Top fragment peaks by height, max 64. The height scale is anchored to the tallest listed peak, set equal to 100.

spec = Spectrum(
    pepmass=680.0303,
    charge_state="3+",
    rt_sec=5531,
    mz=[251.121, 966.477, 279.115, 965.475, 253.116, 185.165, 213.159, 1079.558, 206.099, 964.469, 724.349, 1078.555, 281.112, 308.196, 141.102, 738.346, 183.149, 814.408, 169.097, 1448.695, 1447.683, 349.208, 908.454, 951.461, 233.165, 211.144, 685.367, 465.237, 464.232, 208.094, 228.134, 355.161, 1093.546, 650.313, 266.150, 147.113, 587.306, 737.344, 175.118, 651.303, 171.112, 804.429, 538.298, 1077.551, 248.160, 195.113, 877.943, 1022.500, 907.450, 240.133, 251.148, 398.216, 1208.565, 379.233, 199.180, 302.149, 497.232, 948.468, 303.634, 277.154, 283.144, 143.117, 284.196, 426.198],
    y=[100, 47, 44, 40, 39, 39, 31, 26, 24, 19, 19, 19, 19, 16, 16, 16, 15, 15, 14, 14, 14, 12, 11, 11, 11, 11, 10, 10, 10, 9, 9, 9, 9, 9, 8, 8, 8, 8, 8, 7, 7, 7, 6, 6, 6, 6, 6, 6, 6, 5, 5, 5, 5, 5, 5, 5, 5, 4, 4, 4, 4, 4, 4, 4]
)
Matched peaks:
y1 +R: 175.118
y4 +TVY: 538.298
y5 +F: 685.367
y6 +E: 814.408
y7 +H: 951.461
y8 +A: 1022.500
y9 +A: 1093.546
y10 +D: 1208.565
y13 +PAA: 1447.683
y13++: 724.349
y16++ +PPL: 877.943
b2 +LV: 213.159
b3 +A: 284.196
a2: 185.165
internal-PAA: 240.133
internal-APP: 266.150
internal-PPL: 308.196
internal-PAAD: 355.161
internal-APPL: 379.233
internal-PAADA: 426.198
internal-PAADAA: 497.232
y13 isotope: 1448.695
Suggested sequence: LVAPPLPAADAAHEFTVYR (confident)
Chemical formula: C95H144N24O26; Calculated monoisotopic mass: 2037.0684 Da; Share of listed intensity explained: 28%; Backbone bonds with an ion: 11 of 18; Source protein: BOS complex subunit NCLN (NCLN, Q969V3); Residues: 32-50; Organism: Homo sapiens; Precursor neutral mass: 2037.069 Da

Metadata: Species listed for the study: Caenorhabditis elegans and Homo sapiens. Enzyme used for proteolysis: trypsin. Instrument: Q Exactive HF, HCD.